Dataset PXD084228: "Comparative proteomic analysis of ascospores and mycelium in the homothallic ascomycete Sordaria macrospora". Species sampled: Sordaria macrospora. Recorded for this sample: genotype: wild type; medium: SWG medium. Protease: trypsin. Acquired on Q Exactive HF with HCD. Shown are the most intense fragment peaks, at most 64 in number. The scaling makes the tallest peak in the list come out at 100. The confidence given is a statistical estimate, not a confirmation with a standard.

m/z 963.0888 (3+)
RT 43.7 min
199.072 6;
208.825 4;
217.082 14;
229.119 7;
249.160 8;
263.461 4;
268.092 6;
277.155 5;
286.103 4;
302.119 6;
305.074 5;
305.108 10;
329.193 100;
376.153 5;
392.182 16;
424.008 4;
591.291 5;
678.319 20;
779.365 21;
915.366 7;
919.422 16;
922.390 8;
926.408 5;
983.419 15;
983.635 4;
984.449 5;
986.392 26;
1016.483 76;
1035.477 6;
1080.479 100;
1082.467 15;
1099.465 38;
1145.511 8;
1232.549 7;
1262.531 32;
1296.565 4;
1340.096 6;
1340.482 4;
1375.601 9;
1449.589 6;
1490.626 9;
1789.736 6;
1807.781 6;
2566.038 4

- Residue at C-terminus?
  R, that is, arginine.

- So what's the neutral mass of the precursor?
  A neutral mass of 2886.245 Da follows from (m/z − 1.00728) × 3.

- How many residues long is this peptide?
  Number of residues: 26.

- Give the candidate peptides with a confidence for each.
  1. LDM(+15.99)EASDHAIYIDTSEPGM(+15.99)TSFDGPR 99%

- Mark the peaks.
  y3 (329.193); y10 (1080.479); y10-CH4SO (1016.483); b10 (1099.465); b11 (1262.531); b9 (986.392); y7 (779.365); y6 (678.319); int(YID) (392.182); y9-CH4SO (919.422); y9 (983.419); int(DT) (217.082); b12 (1375.601); b13 (1490.626); int(IY-CO) (249.160); b9-CH4SO (922.390); b8 (915.366); y12-CH4SO (1232.549); b2 (229.119); b16-H2O (1789.736); b16 (1807.781); int(PGM(+15.99)) (302.119); b10-CH4SO (1035.477); int(DT-H2O) (199.072); y8 (926.408); int(IY) (277.155); y5 (591.291); b3 (376.153); y12 (1296.565)

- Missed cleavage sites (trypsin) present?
  Count: 0.

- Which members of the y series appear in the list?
  y3, y5, y6, y7, y8, y9, y10 and y12.

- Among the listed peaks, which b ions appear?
  b2, b3, b8, b9, b10, b11, b12, b13 and b16.

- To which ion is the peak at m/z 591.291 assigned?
  Assignment for m/z 591.291: y5, i.e. the last 5 residues (FDGPR), charge 1+.